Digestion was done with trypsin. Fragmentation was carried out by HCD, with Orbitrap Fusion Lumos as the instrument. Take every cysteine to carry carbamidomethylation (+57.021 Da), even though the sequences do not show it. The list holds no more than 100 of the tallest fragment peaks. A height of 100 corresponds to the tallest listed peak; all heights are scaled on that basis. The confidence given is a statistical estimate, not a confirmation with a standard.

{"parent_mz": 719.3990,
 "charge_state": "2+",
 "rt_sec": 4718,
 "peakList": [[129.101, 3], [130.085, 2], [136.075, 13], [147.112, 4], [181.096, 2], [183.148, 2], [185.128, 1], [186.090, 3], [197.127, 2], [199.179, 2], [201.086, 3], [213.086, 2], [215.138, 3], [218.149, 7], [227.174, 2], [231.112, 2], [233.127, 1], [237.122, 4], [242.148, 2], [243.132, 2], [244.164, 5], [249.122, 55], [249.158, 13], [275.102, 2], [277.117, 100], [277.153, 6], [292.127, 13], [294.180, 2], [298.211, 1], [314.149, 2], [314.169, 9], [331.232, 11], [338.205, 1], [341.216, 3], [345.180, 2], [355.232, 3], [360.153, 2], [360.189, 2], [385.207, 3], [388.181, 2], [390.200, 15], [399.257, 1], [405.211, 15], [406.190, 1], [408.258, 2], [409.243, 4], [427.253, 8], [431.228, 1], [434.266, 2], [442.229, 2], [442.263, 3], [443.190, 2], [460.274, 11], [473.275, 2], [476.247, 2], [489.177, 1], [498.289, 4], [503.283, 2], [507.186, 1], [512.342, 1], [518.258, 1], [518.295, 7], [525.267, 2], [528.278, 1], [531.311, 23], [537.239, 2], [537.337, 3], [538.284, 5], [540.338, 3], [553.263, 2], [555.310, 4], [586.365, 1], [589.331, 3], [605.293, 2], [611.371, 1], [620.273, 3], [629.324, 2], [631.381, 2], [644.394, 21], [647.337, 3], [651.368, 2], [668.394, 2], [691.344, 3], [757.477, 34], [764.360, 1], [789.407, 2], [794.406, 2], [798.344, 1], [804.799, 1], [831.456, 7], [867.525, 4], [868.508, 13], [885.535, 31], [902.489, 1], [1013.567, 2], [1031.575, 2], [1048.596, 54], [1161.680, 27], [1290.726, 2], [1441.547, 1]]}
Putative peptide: FEIYQLIAELAK (very high)
PTMs: none | Error: -5.6 ppm | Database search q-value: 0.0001 | Order taken from the database: none
Annotated peaks: {"y1-H2O": 129.101, "y1-NH3": 130.085, "Y immonium": 136.075, "y1": 147.112, "internal IA": 185.128, "internal LI-CO": 199.179, "internal AE": 201.086, "internal EI-CO": 215.138, "y2": 218.149, "internal LI": 227.174, "internal QL": 242.148, "internal EI": 243.132, "a2": 249.122, "internal IY-CO": 249.158, "b2": 277.117, "internal IY": 277.153, "internal YQ": 292.127, "internal LIA": 298.211, "internal IAE": 314.169, "y3": 331.232, "internal QLI": 355.232, "internal AELA": 385.207, "b3": 390.200, "internal IYQ": 405.211, "internal LIAE": 427.253, "y8-H2O 2+": 434.266, "y4-H2O": 442.263, "y4": 460.274, "internal IYQL": 518.295, "a4": 525.267, "y5": 531.311, "b4": 553.263, "y6": 644.394, "y7": 757.477, "b6": 794.406, "y8-H2O": 867.525, "y8-NH3": 868.508, "y8": 885.535, "y9-NH3": 1031.575, "y9": 1048.596, "y10": 1161.680, "y11": 1290.726}